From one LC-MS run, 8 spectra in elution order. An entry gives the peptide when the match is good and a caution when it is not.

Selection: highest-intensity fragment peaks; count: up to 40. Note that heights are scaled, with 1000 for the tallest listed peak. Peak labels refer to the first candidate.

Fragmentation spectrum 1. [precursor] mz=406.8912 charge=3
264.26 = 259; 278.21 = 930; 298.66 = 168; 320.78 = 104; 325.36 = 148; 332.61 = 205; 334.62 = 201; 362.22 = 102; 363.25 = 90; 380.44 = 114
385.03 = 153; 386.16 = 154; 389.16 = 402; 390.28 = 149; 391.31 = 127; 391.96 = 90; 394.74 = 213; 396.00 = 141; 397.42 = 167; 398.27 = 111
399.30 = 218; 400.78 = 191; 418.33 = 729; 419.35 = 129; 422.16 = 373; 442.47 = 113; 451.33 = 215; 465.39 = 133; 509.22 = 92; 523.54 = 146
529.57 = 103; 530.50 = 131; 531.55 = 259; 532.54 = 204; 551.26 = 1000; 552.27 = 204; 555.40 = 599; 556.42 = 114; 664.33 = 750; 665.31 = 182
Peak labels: y3 422.16 | y4 551.26 | y5 664.33 | y5^2+ 332.61 | b1 418.33 | b2 555.40 | b2^2+ 278.21 | b4^2+ 399.30 | b1 13C 419.35 | y4 13C 552.27 | b2 13C 556.42 | y5 13C 665.31
Sequences that fit:
1) [TMTpro]-LHLEC[Carbamidomethyl]SR (confidence 95%)
Molecular formula: C45[13C]7H88N14[15N]2O15S | Theoretical neutral mass: 1217.6511 Da | Intensity explained: 55% | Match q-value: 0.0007 | Taxon: Homo sapiens | Measured neutral mass: 1217.652 Da

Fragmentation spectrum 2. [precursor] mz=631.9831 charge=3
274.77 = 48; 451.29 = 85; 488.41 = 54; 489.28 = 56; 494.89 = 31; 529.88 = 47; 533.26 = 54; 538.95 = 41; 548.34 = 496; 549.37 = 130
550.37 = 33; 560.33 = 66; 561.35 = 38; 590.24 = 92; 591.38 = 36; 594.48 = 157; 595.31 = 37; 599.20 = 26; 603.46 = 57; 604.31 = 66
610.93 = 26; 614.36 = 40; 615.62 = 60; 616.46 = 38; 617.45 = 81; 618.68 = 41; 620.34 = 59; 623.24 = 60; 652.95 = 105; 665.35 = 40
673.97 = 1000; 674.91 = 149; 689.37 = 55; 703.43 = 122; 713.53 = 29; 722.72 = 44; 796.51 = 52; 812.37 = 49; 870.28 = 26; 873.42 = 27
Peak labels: y4 489.28 | y5 590.24 | y6 689.37 | b3 665.35 | b4 812.37 | b6^2+ 538.95 | b7^2+ 603.46 | b8^2+ 652.95 | b9^2+ 703.43 | b11^2+ 796.51 | y8-18^2+ 451.29 | b7-18^2+ 594.48 | y5 13C 591.38
Sequences that fit:
1) [TMTpro]-QTMFYTEVTDAQR (confidence 90%)
Molecular formula: C76[13C]7H129N19[15N]2O27S | Theoretical neutral mass: 1892.9263 Da | Intensity explained: 25% | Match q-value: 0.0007 | Taxon: Homo sapiens | Measured neutral mass: 1892.927 Da

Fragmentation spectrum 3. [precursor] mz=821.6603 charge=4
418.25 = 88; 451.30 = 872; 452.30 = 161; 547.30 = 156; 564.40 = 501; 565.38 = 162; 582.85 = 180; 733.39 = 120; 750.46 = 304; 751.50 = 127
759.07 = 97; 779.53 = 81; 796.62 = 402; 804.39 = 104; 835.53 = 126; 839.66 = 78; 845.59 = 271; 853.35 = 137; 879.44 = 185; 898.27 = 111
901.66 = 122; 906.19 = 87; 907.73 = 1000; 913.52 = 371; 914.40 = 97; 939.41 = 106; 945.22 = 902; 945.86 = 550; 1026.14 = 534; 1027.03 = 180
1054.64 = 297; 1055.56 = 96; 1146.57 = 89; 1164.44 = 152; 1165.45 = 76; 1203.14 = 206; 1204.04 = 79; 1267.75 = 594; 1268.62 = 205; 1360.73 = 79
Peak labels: y1 451.30 | y2 564.40 | y3 750.46 | y4 879.44 | y21^3+ 898.27 | b5 853.35 | b8 1164.44 | b8^2+ 582.85 | b14^2+ 913.52 | b16^2+ 1026.14 | b17^2+ 1054.64 | b20^2+ 1203.14 | b21^2+ 1267.75 | b22^2+ 1360.73 | y2-17 547.30 | y3-17 733.39 | b19^2+ or b8-18 1146.57 | y1 13C 452.30 | y2 13C 565.38 | y3 13C 751.50 | b8 13C 1165.45
Sequences that fit:
1) [TMTpro]-DDGNM[Oxidation]PDVPSHPQDPQGPSLEWLK[TMTpro] (confidence 90%)
Molecular formula: C131[13C]14H221N33[15N]4O47S | Theoretical neutral mass: 3282.6112 Da | Intensity explained: 54% | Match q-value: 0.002 | Taxon: Homo sapiens | Measured neutral mass: 3282.612 Da

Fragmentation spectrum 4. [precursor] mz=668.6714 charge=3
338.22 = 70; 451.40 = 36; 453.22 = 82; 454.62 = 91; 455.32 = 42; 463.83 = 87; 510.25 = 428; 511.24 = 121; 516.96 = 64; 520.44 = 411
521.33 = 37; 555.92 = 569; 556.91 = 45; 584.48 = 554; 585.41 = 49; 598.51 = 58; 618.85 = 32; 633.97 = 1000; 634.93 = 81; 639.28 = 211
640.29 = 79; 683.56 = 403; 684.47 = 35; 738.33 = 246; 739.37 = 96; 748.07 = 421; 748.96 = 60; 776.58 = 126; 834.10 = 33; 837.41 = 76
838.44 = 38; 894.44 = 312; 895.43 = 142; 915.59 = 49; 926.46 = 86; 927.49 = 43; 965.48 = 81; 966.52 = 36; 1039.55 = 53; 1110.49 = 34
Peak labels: y2 338.22 | y3 453.22 | y4 510.25 | y5 639.28 | y6 738.33 | y8 894.44 | y9 965.48 | y12^2+ 618.85 | b6 926.46 | b6^2+ 463.83 | b7 1039.55 | b7^2+ 520.44 | b8 1110.49 | b8^2+ 555.92 | b9^2+ 584.48 | b10^2+ 633.97 | b11^2+ 683.56 | b12^2+ 748.07 | b13^2+ 776.58 | b14^2+ 834.10 | b15^2+ 915.59 | y4 13C 511.24 | y5 13C 640.29 | y6 13C 739.37 | y8 13C 895.43 | b6 13C 927.49 | y9 13C 966.52
Sequences that fit:
1) [TMTpro]-DNFSSAIAGVVEGDYR (confidence 99%)
Molecular formula: C81[13C]7H135N21[15N]2O30 | Theoretical neutral mass: 2002.9921 Da | Intensity explained: 89% | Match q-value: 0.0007 | Taxon: Homo sapiens | Measured neutral mass: 2002.992 Da

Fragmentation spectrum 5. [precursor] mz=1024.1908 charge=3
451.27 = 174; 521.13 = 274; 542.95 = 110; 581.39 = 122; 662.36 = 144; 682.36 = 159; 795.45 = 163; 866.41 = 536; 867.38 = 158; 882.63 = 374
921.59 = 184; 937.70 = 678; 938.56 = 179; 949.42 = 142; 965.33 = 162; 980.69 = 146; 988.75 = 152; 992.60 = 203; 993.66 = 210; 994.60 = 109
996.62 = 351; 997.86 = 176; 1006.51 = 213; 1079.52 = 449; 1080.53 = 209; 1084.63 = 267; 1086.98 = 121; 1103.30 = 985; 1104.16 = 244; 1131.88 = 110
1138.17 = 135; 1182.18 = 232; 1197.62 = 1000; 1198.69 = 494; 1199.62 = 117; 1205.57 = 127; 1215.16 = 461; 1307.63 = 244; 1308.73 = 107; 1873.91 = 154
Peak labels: y6 662.36 | y8 866.41 | y9 965.33 | y10 1079.52 | y12 1307.63 | y17 1873.91 | y17^2+ 937.70 | b6 921.59 | b7 1084.63 | b7^2+ 542.95 | b8 1197.62 | b13^2+ 882.63 | b15^2+ 996.62 | b17^2+ 1103.30 | b18^2+ 1131.88 | b19^2+ 1205.57 | y8 13C 867.38 | y10 13C 1080.53 | b8 13C 1198.69 | y12 13C 1308.73
Sequences that fit:
1) [TMTpro]-ITSEGEYIPLDQIDINVGFDSGIDR (confidence 90%)
Molecular formula: C129[13C]7H213N31[15N]2O47 | Theoretical neutral mass: 3069.5467 Da | Intensity explained: 65% | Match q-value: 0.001 | Taxon: Homo sapiens | Measured neutral mass: 3069.551 Da

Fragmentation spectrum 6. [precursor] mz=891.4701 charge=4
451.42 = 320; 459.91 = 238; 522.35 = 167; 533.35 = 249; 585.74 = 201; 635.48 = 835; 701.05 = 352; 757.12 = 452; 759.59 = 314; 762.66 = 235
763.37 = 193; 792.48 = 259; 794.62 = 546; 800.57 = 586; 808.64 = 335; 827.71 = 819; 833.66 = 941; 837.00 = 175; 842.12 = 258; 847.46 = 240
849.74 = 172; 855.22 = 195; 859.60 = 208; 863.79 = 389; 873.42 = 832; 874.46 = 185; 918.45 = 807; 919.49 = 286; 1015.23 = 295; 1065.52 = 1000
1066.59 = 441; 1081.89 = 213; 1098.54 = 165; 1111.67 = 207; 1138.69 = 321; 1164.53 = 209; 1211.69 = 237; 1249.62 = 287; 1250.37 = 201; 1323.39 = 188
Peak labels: y7 918.45 | y7^2+ 459.91 | y8 1065.52 | y8^2+ 533.35 | y9 1164.53 | y18^2+ 1081.89 | y19^2+ 1138.69 | b5 859.60 | b16^2+ 1015.23 | b20^2+ 1249.62 | b21^2+ 1323.39 | y7 13C 919.49 | y8 13C 1066.59
Sequences that fit:
1) [TMTpro]-ENVVLEVTVLNTEGQVQELVFPQEEYPR (confidence 60%)
Measured neutral mass: 3561.851 Da

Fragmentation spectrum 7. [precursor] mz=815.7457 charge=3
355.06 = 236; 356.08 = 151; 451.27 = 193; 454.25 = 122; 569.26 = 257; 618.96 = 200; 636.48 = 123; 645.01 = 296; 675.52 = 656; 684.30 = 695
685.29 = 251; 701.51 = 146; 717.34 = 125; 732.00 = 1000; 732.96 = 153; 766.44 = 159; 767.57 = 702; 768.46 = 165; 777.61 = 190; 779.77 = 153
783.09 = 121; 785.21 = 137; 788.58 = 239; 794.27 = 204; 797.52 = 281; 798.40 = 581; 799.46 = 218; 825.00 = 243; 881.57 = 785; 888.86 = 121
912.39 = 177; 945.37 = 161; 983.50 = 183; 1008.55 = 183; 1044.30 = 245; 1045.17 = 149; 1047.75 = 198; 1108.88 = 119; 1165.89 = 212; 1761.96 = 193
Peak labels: y6 684.30 | y7 797.52 | y8 912.39 | y9 983.50 | b6 1008.55 | b8^2+ 618.96 | b10^2+ 732.00 | b11^2+ 767.57 | b12^2+ 825.00 | b13 1761.96 | b13^2+ 881.57 | b16^2+ 1044.30 | b18^2+ 1165.89 | y4-18 454.25 | y5-18 569.26 | b4-18 788.58 | b3 or b9^2+ 675.52 | y6 13C 685.29
Sequences that fit:
1) [TMTpro]-EIQMDSPMLLADLPDLQDP (confidence 90%)
Molecular formula: C100[13C]7H174N22[15N]2O36S2 | Theoretical neutral mass: 2444.2140 Da | Intensity explained: 62% | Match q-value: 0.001 | Taxon: Homo sapiens | Measured neutral mass: 2444.215 Da

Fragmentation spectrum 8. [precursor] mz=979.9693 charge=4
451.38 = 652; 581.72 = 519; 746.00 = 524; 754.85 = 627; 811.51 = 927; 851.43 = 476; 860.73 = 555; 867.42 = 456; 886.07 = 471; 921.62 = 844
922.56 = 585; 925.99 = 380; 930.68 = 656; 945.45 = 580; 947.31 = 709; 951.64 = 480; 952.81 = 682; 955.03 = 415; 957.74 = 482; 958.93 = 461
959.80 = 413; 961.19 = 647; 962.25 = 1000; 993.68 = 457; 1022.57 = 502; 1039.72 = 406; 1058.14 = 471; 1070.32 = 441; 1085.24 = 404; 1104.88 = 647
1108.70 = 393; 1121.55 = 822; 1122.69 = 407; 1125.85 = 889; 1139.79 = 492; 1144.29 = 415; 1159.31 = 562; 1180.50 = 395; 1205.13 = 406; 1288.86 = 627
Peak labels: y7 851.43 | y9 993.68 | y10 1121.55 | y20^2+ 1139.79 | y21^2+ 1205.13 | b6 1022.57 | b8 1180.50 | y10 13C 1122.69
Sequences that fit:
1) [TMTpro]-ESQMELSALQSMMAVQEEELQVQAADMESLTR (confidence 90%)
Molecular formula: C155[13C]7H271N41[15N]2O60S4 | Theoretical neutral mass: 3915.8535 Da | Intensity explained: 18% | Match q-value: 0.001 | Taxon: Homo sapiens | Measured neutral mass: 3915.848 Da

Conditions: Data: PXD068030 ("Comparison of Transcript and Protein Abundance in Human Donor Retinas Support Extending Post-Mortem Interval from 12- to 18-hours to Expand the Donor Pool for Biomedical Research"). Sample source (organism): Homo sapiens. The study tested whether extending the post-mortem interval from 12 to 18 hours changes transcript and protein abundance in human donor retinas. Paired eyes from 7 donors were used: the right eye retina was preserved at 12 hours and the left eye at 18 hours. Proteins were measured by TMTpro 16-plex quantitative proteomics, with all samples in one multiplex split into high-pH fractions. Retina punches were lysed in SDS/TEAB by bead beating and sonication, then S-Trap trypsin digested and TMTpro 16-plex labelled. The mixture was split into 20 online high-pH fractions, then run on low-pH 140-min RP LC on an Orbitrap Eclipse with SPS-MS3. Recorded for this sample: material: retina (macular punch inferior to fovea); mixed in multiplex: post-mortem interval 12 h and 18 h, 7 donors; fraction: high pH fraction 22% acetonitrile. Enzymatic digestion was performed using trypsin. Fragmentation by CID; spectra measured on Orbitrap Eclipse. Low-resolution MS/MS; allow 0.5 m/z on fragment masses.